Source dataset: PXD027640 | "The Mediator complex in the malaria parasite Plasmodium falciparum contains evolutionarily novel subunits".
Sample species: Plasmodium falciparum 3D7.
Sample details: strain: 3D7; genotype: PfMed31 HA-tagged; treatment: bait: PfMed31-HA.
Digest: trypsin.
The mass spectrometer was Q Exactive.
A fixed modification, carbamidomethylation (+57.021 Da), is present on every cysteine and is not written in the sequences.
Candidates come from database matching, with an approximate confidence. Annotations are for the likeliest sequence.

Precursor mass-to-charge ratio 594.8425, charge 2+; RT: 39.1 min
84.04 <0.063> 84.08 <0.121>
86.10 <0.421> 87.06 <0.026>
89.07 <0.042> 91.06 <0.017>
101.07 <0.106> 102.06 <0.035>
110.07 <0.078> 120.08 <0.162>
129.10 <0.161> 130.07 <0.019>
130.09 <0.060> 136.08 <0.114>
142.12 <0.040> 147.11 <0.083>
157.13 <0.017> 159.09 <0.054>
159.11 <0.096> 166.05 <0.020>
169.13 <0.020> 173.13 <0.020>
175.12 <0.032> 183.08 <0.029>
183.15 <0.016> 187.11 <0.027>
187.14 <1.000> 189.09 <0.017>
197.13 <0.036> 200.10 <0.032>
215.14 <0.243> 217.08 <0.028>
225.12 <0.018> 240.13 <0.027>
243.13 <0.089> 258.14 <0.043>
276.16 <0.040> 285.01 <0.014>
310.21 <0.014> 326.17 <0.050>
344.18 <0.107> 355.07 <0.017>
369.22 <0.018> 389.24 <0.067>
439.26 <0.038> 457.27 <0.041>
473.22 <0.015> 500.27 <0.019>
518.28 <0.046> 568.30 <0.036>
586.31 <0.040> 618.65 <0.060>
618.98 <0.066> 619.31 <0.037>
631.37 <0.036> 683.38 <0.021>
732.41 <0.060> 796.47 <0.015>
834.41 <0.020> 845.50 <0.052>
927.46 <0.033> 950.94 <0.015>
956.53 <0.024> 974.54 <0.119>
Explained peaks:
84.04  Imm-E-H2O
84.08  Imm-K-NH3
86.10  Imm-L/I
102.06  Imm-E
129.10  y1-H2O
130.09  y1-NH3
147.11  y1
187.14  a2
197.13  b2-H2O
215.14  b2
225.12  internal IE-H2O
243.13  internal IE
258.14  y2-H2O
276.16  y2
326.17  b3-H2O
344.18  b3
389.24  y3
439.26  b4-H2O
457.27  b4
500.27  y4-H2O
518.28  y4
631.37  y5
732.41  y6
845.50  y7
956.53  y8-H2O
974.54  y8
Leading candidate: TIELTLEIEK
Chance of being right: 0.99
Next best: none
Error: +4.6 ppm
Share of listed intensity explained: 68%
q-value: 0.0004
Observed mass: 1187.670 Da
Residues whose order the peaks leave open: T1-I2